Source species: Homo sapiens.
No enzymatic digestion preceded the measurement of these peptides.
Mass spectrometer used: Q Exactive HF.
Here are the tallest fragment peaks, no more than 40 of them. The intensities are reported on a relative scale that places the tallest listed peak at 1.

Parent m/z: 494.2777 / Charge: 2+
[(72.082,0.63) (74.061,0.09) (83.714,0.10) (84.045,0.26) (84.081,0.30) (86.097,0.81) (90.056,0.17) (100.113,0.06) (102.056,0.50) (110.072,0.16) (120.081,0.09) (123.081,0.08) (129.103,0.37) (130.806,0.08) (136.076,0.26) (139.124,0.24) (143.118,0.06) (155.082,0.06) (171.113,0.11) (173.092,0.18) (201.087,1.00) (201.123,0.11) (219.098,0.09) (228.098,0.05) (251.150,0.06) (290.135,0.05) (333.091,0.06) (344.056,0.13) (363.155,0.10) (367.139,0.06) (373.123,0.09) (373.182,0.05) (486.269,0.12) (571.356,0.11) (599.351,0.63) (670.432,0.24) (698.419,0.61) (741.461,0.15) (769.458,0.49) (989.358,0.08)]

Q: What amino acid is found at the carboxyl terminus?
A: Alanine (A).

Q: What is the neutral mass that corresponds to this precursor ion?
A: 986.541 Da, where the mass equals 2 times (m/z − 1.00728).

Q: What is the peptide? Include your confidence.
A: TRDLIVAEA
Assignment confidence: 0.99

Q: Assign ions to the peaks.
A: 72.082 -> V immonium | 74.061 -> a1 | 84.045 -> E-H2O immonium | 86.097 -> L/I immonium | 90.056 -> y1 | 102.056 -> E immonium | 143.118 -> int VA-CO | 171.113 -> int VA | 201.087 -> y2-H2O | 219.098 -> y2 | 290.135 -> y3 | 373.182 -> b3 | 486.269 -> b4 | 571.356 -> a5 | 599.351 -> b5 | 698.419 -> b6 | 741.461 -> a7 | 769.458 -> b7

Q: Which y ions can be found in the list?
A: y1, y2 and y3.

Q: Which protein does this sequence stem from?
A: Replication factor C subunit 5 (RFC5, P40937), residues 332 to 340.

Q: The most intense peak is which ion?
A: m/z 201.087 corresponds to y2-H2O, i.e. the last 2 residues (EA), charge 1+ after loss of water.